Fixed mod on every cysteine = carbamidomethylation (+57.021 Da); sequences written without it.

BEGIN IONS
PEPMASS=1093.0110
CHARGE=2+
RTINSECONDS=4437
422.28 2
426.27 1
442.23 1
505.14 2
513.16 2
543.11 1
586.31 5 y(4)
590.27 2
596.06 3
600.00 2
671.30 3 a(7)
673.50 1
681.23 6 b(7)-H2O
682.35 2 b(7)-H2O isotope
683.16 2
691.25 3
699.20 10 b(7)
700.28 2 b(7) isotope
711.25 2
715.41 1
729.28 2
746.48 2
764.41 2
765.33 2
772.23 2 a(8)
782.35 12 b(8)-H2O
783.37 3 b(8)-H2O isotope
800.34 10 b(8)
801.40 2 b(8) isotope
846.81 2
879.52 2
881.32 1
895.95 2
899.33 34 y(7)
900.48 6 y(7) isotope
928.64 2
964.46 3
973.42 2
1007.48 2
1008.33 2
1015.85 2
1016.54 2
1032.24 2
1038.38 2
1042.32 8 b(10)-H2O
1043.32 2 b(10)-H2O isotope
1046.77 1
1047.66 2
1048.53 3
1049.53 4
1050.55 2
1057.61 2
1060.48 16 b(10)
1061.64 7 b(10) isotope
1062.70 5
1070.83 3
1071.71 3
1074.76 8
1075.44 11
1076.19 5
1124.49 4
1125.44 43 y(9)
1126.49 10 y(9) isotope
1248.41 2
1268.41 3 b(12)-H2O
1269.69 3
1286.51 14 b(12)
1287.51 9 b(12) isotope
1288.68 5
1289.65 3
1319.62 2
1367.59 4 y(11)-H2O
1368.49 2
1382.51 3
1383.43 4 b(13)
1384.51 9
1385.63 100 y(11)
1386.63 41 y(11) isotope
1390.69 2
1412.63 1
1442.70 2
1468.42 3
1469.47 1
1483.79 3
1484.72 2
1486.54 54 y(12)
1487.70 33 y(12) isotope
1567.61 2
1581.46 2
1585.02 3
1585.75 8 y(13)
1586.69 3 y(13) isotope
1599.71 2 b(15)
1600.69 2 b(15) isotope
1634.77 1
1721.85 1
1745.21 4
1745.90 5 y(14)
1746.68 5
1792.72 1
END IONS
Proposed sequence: APASLCVTPYPEPSECSWK[Label:13C(6)]
Match probability: 0.99
Modified residues: a heavy SILAC label on K19 | Elemental formula: C90[13C]6H143N23O31S2 | Intensity explained: 73% | Bond coverage: 8 of 18 | Observed mass: 2184.007 Da | Order not shown by the fragments: A1-L5, P9-Y10, P11-E12, S14-E15, C16-K19

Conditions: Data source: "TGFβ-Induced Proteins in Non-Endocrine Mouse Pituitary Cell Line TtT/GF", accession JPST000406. The sample is from Mus musculus. Sample details: strain: TtT/GF; material: cultured cells; silac mix: vehicle (light) and SB431542 TGFβ receptor I inhibitor (heavy); fraction: fraction 5. Digestion was done with trypsin. Instrument | LTQ Orbitrap. Expect fragment mass errors of up to 0.5 m/z.